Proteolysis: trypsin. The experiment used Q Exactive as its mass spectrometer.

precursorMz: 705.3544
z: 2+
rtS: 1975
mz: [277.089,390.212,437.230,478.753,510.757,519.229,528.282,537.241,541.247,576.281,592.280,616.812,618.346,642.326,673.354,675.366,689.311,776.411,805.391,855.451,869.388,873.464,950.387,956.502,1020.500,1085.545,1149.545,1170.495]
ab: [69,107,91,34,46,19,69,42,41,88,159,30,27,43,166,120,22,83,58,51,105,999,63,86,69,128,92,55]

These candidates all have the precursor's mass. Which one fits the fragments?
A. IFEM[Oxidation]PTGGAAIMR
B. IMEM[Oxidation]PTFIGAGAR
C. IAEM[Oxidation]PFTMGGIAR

A.

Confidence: very high, 99%
Annotation: 277.09 is EM[Oxidation] internal; 437.23 is y9++; 478.75 is y10-CH4SO++; 510.76 is y10++; 519.23 is b4-H2O+; 537.24 is b4+; 618.35 is y6+; 673.35 is precursor-CH4SO++; 675.37 is y7+; 776.41 is y8+; 855.45 is y9-H2O+; 873.46 is y9+; 956.50 is y10-CH4SO+; 1020.50 is y10+; 1085.55 is y11-CH4SO+; 1149.55 is y11+